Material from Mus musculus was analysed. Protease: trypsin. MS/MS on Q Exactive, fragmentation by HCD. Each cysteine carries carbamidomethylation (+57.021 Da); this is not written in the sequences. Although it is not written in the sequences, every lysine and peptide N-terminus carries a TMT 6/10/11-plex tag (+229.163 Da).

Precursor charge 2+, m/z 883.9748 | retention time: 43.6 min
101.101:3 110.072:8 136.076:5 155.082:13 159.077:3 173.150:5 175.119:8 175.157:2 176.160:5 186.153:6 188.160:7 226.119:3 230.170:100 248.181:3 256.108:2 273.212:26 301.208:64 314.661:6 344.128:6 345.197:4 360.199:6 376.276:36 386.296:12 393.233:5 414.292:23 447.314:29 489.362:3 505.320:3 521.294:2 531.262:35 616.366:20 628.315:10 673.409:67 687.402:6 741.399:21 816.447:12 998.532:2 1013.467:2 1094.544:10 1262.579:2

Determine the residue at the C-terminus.
K = lysine.

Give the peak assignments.
cleaved tag 230.170; y4 673.409; b1 301.208; y1 376.276; y2 447.314; a1 273.212; b2 414.292; b3 616.366; a2 386.296; b5 816.447; b7 1094.544; b4 687.402; imm(Y) 136.076

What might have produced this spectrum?
AIW(+15.99)AEYDPEAK (90%)

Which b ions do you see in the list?
b1, b2, b3, b4, b5 and b7.

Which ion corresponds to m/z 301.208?
The peak at m/z 301.208 belongs to b1, i.e. the first residue (A), charge 1+.